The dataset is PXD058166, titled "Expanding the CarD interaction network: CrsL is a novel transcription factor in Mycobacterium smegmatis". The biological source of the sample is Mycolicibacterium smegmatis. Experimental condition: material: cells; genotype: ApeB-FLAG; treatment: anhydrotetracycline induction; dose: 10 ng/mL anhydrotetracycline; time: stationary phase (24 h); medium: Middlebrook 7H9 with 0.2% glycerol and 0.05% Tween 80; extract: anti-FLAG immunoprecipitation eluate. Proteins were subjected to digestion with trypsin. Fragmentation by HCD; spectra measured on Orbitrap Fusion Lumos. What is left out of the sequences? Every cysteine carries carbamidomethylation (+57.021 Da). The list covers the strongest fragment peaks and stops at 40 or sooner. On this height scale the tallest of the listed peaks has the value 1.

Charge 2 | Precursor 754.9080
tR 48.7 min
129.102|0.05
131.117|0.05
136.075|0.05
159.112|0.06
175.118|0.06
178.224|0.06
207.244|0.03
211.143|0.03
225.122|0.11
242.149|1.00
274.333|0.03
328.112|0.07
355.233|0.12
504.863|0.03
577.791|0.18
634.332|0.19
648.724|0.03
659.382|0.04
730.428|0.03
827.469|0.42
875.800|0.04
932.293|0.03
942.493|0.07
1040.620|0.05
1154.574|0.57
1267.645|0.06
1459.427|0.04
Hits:
#1 LQIPDDPASAIAAAR | 99%
Molecular formula: C65H109N19O22; Monoisotopic mass: 1507.7995 Da; Explained intensity: 81%; Source protein: LGFP repeat protein (MSMEG_2739, A0QVY4); Location: 215-229; Taxon: Mycolicibacterium smegmatis; Observed mass: 1507.801 Da; Specificity: one end was not made by the enzyme
Explained peaks: y1 175.118; IP internal 211.143; b2-NH3 225.122; b2 242.149; PDD internal 328.112; b3 355.233; y12 2+ 577.791; y13 2+ 634.332; y7 659.382; y9 827.469; y10 942.493; y12 1154.574